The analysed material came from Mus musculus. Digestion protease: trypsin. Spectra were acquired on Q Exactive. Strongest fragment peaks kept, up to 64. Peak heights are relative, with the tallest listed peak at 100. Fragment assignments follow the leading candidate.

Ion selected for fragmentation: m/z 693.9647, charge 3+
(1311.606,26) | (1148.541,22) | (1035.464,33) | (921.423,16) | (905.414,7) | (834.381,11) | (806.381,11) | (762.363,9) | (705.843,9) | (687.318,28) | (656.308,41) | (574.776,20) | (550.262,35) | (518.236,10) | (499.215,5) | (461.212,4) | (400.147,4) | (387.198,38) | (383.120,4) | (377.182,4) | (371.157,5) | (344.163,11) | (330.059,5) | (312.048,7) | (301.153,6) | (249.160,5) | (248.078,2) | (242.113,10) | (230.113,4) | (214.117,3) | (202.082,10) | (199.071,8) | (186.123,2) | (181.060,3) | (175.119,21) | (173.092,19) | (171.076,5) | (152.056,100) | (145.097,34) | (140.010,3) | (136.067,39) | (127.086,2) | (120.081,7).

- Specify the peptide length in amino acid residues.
  Length: 17 residues.

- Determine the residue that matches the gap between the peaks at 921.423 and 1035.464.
  With a residue mass of 114.043, asparagine (N) matches the gap of 114.041.

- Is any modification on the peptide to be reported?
  Yes, phosphorylation on S3.

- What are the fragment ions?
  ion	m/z
y1	175.119
y3	387.198
y4	550.262
y5	687.318
y5^2+	344.163
y6	834.381
y7	921.423
y7^2+	461.212
y8	1035.464
y8^2+	518.236
y9	1148.541
y9^2+	574.776
y10	1311.606
y10^2+	656.308
y11^2+	705.843
y13^2+	806.381
b2	173.092
y15-H3PO4^2+	905.414
b3-H3PO4	242.113
b4-H3PO4	371.157
a2	145.097
internal NV-CO	186.123
internal SN	202.082
internal NV	214.117
internal NVY	377.182
imm. F	120.081

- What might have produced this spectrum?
  - TAS[Phospho]ESNVYLNSFHYPDR [0.95]

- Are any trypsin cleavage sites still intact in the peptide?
  The peptide contains none.